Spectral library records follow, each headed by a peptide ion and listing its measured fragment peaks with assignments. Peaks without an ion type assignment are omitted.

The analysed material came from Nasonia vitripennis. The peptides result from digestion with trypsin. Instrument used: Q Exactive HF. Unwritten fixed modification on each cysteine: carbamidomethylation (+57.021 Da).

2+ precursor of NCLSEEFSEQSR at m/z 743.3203
175.119, 29 = y1+
247.084, 12 = a2+
258.054, 7 = b2-NH3+
262.150, 5 = y2+
275.080, 65 = b2+
388.165, 30 = b3+
390.208, 7 = y3+
519.247, 4 = y4+
606.282, 22 = y5+
686.302, 4 = y11++
753.350, 29 = y6+
864.387, 4 = y7-H2O+
882.388, 35 = y7+
1011.442, 34 = y8+
1080.454, 12 = y9-H2O+
1098.466, 100 = y9+
1211.552, 43 = y10+
Chance of being right: 99%

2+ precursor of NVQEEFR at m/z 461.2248
72.081, 36 = imm. V
84.045, 8 = imm. E-H2O
101.071, 12 = imm. Q
102.055, 8 = imm. E
120.081, 100 = imm. F
175.119, 21 = y1+
186.123, 74 = a2+
214.118, 14 = b2+
322.185, 17 = y2+
345.662, 8 = y5-H2O++
451.230, 10 = y3+
580.271, 16 = y4+
690.323, 7 = y5-H2O+
691.303, 8 = y5-NH3+
708.326, 37 = y5+
Chance of being right: 99%

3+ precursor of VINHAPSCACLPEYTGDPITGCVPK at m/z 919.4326
244.165, 39 = y2+
390.163, 14 = internal PEY
475.726, 7 = b9++
535.298, 43 = b5+
661.332, 25 = y6+
767.360, 28 = y14++
871.467, 100 = y8+
950.450, 21 = b9+
1019.458, 24 = y18++
1043.518, 46 = y10+
1110.481, 40 = b10+
1144.559, 47 = y11+
1195.560, 17 = a11+
1223.562, 88 = b11+
1307.629, 22 = y12+
1449.644, 11 = b13+
1533.726, 63 = y14+
1885.815, 10 = b17+
Chance of being right: 99%

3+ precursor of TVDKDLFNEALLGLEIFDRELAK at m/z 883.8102
200.139, 14 = y2-H2O+
201.123, 38 = b2+
215.138, 21 = internal LE-CO
218.150, 30 = y2+
243.134, 12 = internal LE
244.129, 34 = internal DK
316.149, 16 = b3+
531.754, 13 = b9++
532.258, 16 = b9++ M+1
559.270, 27 = b5+
567.278, 24 = b10++
616.379, 28 = y5+
645.849, 16 = y11++
672.350, 19 = b6+
702.392, 16 = y12++
731.393, 15 = y6+
817.098, 15 = y21+++
819.421, 15 = b7+
877.461, 17 = b16-H2O++
878.472, 49 = y7+
916.006, 20 = y16++
989.536, 34 = y17++
991.557, 34 = y8+
1046.079, 25 = y18++
1046.578, 37 = y18++ M+1
1062.512, 14 = b9+
1102.584, 12 = y9-H2O+
1103.588, 59 = y19++
1105.549, 13 = a10+
1120.601, 48 = y9+
1133.548, 35 = b10+
1167.633, 16 = y20++
1216.626, 17 = b21++
1225.158, 41 = y21++
1233.682, 24 = y10+
1246.631, 29 = b11+
1290.708, 100 = y11+
1403.789, 40 = y12+
1516.865, 12 = y13+
Chance of being right: 99%